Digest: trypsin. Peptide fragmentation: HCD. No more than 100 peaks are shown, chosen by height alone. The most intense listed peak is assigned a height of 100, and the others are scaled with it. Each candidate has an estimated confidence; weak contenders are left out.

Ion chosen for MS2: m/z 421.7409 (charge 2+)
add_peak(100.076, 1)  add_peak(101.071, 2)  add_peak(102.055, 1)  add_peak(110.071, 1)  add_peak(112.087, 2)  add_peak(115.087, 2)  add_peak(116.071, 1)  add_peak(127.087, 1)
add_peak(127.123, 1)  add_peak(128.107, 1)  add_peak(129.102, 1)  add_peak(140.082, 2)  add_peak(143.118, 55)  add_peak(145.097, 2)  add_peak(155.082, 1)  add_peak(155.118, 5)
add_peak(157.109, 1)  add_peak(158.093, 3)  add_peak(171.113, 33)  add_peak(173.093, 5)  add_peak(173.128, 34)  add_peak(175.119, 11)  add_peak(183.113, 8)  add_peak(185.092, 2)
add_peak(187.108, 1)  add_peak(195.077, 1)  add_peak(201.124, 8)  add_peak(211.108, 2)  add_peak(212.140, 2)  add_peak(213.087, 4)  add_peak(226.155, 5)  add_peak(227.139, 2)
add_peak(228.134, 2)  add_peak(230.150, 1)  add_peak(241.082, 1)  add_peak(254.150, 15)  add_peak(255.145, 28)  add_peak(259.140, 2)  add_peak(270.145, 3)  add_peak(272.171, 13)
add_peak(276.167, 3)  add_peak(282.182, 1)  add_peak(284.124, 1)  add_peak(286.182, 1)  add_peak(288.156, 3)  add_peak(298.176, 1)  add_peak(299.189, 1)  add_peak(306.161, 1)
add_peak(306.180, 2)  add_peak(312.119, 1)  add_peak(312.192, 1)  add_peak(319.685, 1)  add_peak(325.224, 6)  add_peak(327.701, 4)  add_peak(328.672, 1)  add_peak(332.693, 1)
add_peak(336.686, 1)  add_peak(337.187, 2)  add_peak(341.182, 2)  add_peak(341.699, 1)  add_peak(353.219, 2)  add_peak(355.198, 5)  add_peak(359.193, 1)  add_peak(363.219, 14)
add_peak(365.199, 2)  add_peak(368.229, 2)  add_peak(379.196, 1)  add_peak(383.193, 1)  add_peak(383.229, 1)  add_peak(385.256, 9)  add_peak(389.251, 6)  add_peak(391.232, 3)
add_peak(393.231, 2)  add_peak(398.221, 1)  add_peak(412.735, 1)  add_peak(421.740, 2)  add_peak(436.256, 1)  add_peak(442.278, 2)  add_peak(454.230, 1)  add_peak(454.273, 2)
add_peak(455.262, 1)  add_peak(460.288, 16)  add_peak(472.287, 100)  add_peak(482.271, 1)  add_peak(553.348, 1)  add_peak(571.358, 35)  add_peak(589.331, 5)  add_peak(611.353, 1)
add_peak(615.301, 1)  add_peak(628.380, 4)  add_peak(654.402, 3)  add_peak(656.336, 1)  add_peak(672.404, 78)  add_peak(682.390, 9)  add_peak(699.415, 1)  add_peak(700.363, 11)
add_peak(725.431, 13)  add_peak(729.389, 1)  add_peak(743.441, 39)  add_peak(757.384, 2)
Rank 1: GLT(-h2o)EALTR
Chance of being right: 0.90
Next best: none in contention
Mods: dehydration on T3 | Calculated monoisotopic mass: 841.4658 Da | Share of listed intensity explained: 26% | Neutral mass: 841.467 Da | Order not fixed by the main ion series: none
Ion assignments: y1 +R 175.119; y2 +T 276.167; y3 +L 389.251; y4 +A 460.288; y5 +E 589.331; y6++ +T(-h2o) 336.686; y7++ +L 393.231; b2 +GL 171.113; b3 +T(-h2o) 254.150; b4 +E 383.193; b5 +A 454.230; y1-H2O 157.109; y1-NH3 158.093; y2-NH3 259.140; y4-H2O 442.278; a2 143.118; a3 226.155; a4 355.198; prec-H2O++ 412.735; prec++ 421.740; internal-T(-h2o)EA 284.124; imm. E 102.055; imm. R-NH3 112.087